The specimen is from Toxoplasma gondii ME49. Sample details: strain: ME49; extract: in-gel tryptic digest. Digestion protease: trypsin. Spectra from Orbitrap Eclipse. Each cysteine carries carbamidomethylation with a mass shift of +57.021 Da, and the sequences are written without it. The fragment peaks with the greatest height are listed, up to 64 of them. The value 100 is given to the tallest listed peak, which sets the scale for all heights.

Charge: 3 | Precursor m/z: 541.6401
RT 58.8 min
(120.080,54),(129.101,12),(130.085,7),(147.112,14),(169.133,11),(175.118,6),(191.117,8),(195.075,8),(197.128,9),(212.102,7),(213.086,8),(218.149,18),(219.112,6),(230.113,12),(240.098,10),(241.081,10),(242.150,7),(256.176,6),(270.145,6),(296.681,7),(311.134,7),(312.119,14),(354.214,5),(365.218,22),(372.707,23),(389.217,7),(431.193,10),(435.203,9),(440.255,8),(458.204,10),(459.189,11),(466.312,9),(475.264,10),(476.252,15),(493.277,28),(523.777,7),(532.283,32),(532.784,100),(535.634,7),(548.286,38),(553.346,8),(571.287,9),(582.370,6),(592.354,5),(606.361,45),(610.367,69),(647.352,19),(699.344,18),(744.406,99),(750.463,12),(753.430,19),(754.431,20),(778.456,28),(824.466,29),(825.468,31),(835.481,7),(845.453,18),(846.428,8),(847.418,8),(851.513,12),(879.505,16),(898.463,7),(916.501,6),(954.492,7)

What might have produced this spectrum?
RVPISGPATPVLMER (prob. 99%)

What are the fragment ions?
744.406,y6
610.367,b6
120.080,b2-NH3++
548.286,y4
778.456,b8
372.707,y6++
647.352,y5
845.453,y7
879.505,b9
851.513,a9
750.463,a8
169.133,internal VP-CO
197.128,internal VP
435.203,y3
466.312,b4
440.255,b9++
553.346,b5
535.634,precursor-H2O+++
296.681,b6-H2O++
582.370,a6
175.118,y1
256.176,b2
270.145,internal PAT
354.214,b7++
592.354,b6-H2O
Likely co-fragmented peptide: QEAFIQFAK, 2+, precursor 541.29. Ions: y1 147.112, y2 218.149, y3 365.218, y4 493.277, y5 606.361, y6 753.430, y7 824.466